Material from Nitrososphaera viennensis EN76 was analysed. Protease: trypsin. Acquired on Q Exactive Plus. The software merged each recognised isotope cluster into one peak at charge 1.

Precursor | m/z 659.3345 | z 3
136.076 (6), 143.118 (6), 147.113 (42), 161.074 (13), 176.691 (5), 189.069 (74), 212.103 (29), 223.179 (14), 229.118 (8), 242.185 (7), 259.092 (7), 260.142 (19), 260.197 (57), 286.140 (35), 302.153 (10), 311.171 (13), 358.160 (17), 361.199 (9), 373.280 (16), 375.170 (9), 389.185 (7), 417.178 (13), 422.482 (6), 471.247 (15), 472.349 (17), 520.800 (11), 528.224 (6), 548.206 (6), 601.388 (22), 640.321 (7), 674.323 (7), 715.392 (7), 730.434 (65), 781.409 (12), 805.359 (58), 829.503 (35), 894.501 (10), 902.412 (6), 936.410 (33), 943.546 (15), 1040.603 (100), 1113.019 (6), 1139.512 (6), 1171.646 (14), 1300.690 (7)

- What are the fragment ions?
  147.113 (y1); 260.197 (y2); 373.280 (y3); 472.349 (y4); 601.388 (y5); 730.434 (y6); 829.503 (y7); 943.546 (y8); 1040.603 (y9); 520.800 (y9^2); 1171.646 (y10); 1300.690 (y11); 189.069 (b2); 302.153 (b3); 417.178 (b4); 805.359 (b7); 242.185 (y2-H2O); 161.074 (a2); 389.185 (a4); 212.103 (int(PN)); 229.118 (int(LD)); 259.092 (int(EE)); 260.142 (int(MK)); 286.140 (int(GLD)); 311.171 (int(PNV)); 358.160 (int(VEE)); 375.170 (int(DMK)); 471.247 (int(EEVI))

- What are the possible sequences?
  MGLDMKEMPNVEEVIIK
Estimated confidence: very strong

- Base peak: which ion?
  m/z 1040.603: y9, the last 9 residues (PNVEEVIIK), charge 1+.

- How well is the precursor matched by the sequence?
  Theoretical m/z 659.3349; mass error -0.6 ppm.

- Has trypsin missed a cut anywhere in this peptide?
  It contains 1, located after K6.

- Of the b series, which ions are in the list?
  b2, b3, b4 and b7.